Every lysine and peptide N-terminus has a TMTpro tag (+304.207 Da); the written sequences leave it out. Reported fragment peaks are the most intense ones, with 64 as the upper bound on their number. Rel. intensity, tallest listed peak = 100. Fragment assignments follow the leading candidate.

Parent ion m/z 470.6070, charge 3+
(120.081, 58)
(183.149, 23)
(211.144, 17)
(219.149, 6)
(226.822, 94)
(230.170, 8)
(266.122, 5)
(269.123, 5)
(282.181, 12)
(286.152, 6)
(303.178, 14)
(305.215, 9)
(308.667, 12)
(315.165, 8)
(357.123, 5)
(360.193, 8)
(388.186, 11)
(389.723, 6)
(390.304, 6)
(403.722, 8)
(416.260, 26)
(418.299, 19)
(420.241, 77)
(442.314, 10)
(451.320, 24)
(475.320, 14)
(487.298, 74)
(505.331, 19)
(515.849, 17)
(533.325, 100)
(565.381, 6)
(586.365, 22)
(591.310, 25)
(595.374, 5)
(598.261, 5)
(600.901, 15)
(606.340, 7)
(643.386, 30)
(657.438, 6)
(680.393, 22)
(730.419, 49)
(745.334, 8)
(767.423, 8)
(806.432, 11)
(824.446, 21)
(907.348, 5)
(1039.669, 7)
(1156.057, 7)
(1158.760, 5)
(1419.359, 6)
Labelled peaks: y2 +QR = 303.18, y3 +L = 416.26, y4 +A = 487.30, y5 +V = 586.37, y6 +G = 643.39, y7 +S = 730.42, b1 +D = 420.24, b2 +L = 533.33, b3 +F = 680.39, b4 +S = 767.42, b5 +G = 824.45, y2-NH3 = 286.15, b5-H2O = 806.43, a2 = 505.33, int SGVA = 315.17, immonium F = 120.08, intact tag = 305.22
Rank 1: DLFSGVALQR - 0.99
Molecular formula: C57[13C]7H105N15[15N]2O18
Precursor error: -0.5 ppm
Bond coverage: 8 of 9
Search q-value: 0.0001
Order taken from the database: Q9-R10

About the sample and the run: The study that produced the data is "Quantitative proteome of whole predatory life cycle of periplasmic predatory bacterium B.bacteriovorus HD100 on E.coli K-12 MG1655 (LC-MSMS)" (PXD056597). Sample source (organism): Bdellovibrio bacteriovorus HD100. Sample conditions: strain: HD100 and K-12 MG1655; material: cell pellet; genotype: wild type; medium: Ca/HEPES buffer. The protein sample was treated with trypsin for digestion. Measurements were performed with Orbitrap Fusion Lumos as the instrument.